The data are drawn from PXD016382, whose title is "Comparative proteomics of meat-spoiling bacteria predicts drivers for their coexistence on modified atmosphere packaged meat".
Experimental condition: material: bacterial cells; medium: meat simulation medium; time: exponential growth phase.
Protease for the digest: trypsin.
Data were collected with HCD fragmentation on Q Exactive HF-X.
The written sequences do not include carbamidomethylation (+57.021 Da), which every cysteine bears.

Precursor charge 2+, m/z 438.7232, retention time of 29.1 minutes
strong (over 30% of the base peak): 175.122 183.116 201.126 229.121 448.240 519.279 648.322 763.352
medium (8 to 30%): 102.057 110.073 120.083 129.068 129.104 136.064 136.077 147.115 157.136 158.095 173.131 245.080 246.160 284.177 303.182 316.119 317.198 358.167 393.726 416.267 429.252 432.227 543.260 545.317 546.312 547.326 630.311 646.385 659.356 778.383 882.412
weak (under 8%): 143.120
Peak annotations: 102.057 = Imm-E, 158.095 = y1-NH3, 175.122 = y1, 201.126 = a2, 229.121 = b2, 245.080 = int(DE), 246.160 = y2, 316.119 = int(DEA), 317.198 = y3, 358.167 = b3, 448.240 = y4, 519.279 = y5, 630.311 = y6-H2O, 648.322 = y6, 763.352 = y7
Top candidate: LDEAMAAR
Confidence: very strong
PTMs: none; Monoisotopic mass: 875.4171 Da; Error: +16.8 ppm; Matched intensity: 60%; Backbone bonds with an ion: 7 of 7; Protein's organism: Brochothrix thermosphacta; Observed mass: 875.432 Da; Order not shown by the fragments: none